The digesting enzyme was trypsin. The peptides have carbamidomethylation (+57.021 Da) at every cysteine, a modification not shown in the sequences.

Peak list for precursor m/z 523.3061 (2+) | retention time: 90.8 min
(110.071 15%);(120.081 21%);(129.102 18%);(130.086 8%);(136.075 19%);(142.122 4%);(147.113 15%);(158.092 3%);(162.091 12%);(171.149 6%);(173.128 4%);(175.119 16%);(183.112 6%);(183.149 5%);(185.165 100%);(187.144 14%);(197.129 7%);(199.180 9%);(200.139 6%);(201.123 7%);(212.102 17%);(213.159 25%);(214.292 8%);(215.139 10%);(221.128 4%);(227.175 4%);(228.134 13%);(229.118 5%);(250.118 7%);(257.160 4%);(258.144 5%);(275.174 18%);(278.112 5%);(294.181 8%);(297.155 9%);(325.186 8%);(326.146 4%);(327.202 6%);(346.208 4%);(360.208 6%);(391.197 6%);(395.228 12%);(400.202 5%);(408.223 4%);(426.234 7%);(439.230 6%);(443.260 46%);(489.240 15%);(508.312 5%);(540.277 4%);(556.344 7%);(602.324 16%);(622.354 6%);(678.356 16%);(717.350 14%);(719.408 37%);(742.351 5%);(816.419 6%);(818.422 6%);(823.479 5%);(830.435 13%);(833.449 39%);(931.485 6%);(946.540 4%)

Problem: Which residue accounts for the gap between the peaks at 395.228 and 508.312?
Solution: Taking the difference yields 113.084, in agreement with leucine or isoleucine (L/I), residue mass 113.084.

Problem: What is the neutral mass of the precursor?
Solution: Result 1044.598 Da; calc: (m/z − 1.00728) × 2.

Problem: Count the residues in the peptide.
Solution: A total of 9 residues.

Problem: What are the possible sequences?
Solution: VINPNITFK, confident

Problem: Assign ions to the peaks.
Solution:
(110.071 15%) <unassigned>;(120.081 21%) <F immonium>;(129.102 18%) <y1-H2O>;(130.086 8%) <y1-NH3>;(136.075 19%) <unassigned>;(142.122 4%) <unassigned>;(147.113 15%) <y1>;(158.092 3%) <unassigned>;(162.091 12%) <unassigned>;(171.149 6%) <unassigned>;(173.128 4%) <unassigned>;(175.119 16%) <unassigned>;(183.112 6%) <unassigned>;(183.149 5%) <unassigned>;(185.165 100%) <a2>;(187.144 14%) <unassigned>;(197.129 7%) <unassigned>;(199.180 9%) <unassigned>;(200.139 6%) <unassigned>;(201.123 7%) <unassigned>;(212.102 17%) <unassigned>;(213.159 25%) <b2>;(214.292 8%) <unassigned>;(215.139 10%) <unassigned>;(221.128 4%) <unassigned>;(227.175 4%) <unassigned>;(228.134 13%) <unassigned>;(229.118 5%) <unassigned>;(250.118 7%) <unassigned>;(257.160 4%) <unassigned>;(258.144 5%) <unassigned>;(275.174 18%) <unassigned>;(278.112 5%) <unassigned>;(294.181 8%) <y2>;(297.155 9%) <unassigned>;(325.186 8%) <int(INP)>;(326.146 4%) <int(NPN)>;(327.202 6%) <b3>;(346.208 4%) <unassigned>;(360.208 6%) <y6++>;(391.197 6%) <unassigned>;(395.228 12%) <y3>;(400.202 5%) <unassigned>;(408.223 4%) <y7-H2O++>;(426.234 7%) <int(PNIT)>;(439.230 6%) <int(INPN)>;(443.260 46%) <unassigned>;(489.240 15%) <unassigned>;(508.312 5%) <y4>;(540.277 4%) <unassigned>;(556.344 7%) <unassigned>;(602.324 16%) <unassigned>;(622.354 6%) <y5>;(678.356 16%) <unassigned>;(717.350 14%) <unassigned>;(719.408 37%) <y6>;(742.351 5%) <unassigned>;(816.419 6%) <y7-NH3>;(818.422 6%) <unassigned>;(823.479 5%) <unassigned>;(830.435 13%) <unassigned>;(833.449 39%) <y7>;(931.485 6%) <unassigned>;(946.540 4%) <y8>

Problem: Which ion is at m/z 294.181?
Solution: The identity of the m/z 294.181 peak is y2: the last 2 residues (FK), charge 1+.

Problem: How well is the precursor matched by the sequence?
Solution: theoretical_mz=523.3057; error=+0.8 ppm.

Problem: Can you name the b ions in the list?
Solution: b2 and b3.

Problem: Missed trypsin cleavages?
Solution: Count: 0.